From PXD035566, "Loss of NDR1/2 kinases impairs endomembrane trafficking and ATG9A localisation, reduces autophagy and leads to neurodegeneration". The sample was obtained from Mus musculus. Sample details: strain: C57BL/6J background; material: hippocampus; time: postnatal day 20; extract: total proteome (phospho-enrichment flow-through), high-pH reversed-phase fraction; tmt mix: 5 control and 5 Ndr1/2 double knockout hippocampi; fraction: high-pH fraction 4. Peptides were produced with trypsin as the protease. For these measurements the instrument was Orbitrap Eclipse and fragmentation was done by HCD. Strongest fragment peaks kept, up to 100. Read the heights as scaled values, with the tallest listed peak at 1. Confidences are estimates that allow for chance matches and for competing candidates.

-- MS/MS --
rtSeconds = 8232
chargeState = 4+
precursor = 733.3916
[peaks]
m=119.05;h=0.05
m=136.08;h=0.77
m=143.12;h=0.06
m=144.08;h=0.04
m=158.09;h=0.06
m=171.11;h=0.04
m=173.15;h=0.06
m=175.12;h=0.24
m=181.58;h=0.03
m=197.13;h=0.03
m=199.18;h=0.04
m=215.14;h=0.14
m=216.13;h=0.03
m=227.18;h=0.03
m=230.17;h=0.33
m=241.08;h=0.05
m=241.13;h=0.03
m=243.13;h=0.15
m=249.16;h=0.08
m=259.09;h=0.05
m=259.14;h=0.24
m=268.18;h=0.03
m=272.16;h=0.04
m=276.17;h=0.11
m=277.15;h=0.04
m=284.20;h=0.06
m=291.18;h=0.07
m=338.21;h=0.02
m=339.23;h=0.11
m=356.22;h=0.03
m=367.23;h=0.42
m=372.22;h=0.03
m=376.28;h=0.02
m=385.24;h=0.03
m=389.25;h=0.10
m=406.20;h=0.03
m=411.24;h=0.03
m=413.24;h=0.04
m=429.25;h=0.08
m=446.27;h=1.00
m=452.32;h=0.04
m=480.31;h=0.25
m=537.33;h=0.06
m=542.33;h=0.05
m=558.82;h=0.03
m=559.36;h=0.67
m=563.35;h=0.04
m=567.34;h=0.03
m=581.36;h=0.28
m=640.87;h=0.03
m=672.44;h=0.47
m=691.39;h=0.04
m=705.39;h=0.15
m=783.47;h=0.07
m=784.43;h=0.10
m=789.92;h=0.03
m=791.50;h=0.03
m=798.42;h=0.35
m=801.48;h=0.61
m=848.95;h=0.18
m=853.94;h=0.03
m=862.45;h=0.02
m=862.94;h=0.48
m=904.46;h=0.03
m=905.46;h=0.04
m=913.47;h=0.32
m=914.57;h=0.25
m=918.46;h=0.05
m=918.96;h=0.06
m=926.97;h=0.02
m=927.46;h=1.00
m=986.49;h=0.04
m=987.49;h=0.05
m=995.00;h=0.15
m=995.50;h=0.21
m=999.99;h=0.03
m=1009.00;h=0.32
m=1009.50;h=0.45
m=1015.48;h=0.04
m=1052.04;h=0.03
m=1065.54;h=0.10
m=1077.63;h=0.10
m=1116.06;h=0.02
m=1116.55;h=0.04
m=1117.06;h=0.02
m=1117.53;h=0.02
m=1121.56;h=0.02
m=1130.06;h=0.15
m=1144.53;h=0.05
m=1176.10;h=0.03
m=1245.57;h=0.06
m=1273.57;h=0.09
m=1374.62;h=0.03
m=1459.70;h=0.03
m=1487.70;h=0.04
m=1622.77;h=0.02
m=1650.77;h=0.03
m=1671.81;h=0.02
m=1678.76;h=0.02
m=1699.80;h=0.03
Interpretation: [+229.1629]-HLTPLGREFEGEEEYLEILGITR (almost certain, 99%)
Mods: a TMT 6/10/11-plex tag on the N-terminus
Intensity explained: 83%
Protein: Limbic system-associated membrane protein (Lsamp, Q8BLK3)
Protein positions: 167-189
Taxon: Mus musculus
Neutral mass: 2929.537 Da
Residues the ladder does not order: P4-L5, G6-E8, G11-E12
Assigned peaks:
175.12: y1
276.17: y2
389.25: y3
446.27: y4
559.36: y5
672.44: y6
801.48: y7
914.57: y8
1077.63: y9
367.23: b1
480.31: b2
581.36: b3
291.18: b3^2
791.50: b5
567.34: b8^2
640.87: b9^2
705.39: b10^2
798.42: b12^2
862.94: b13^2
927.46: b14^2
1009.00: b15^2
1065.54: b16^2
1130.06: b17^2
158.09: y1-NH3
259.14: y2-NH3
372.22: y3-NH3
429.25: y4-NH3
542.33: y5-NH3
783.47: y7-H2O
563.35: b3-H2O
558.82: b8-NH3^2
789.92: b12-NH3^2
853.94: b13-H2O^2
918.46: b14-H2O^2
918.96: b14-NH3^2
999.99: b15-H2O^2
1121.56: b17-NH3^2
339.23: a1
452.32: a2
143.12: int. LG-CO
171.11: int. LG
197.13: int. LT-H2O
199.18: int. IL-CO
215.14: int. LT
227.18: int. IL
241.08: int. EE-H2O
243.13: int. LE
249.16: int. YL-CO
259.09: int. EE
272.16: int. GIT
277.15: int. YL
284.20: int. ILG
338.21: int. LEI-H2O
356.22: int. LEI
385.24: int. LGIT
406.20: int. EYL
413.24: int. EILG
136.08: imm. Y
230.17: tag ion
1009.50: b15^2+i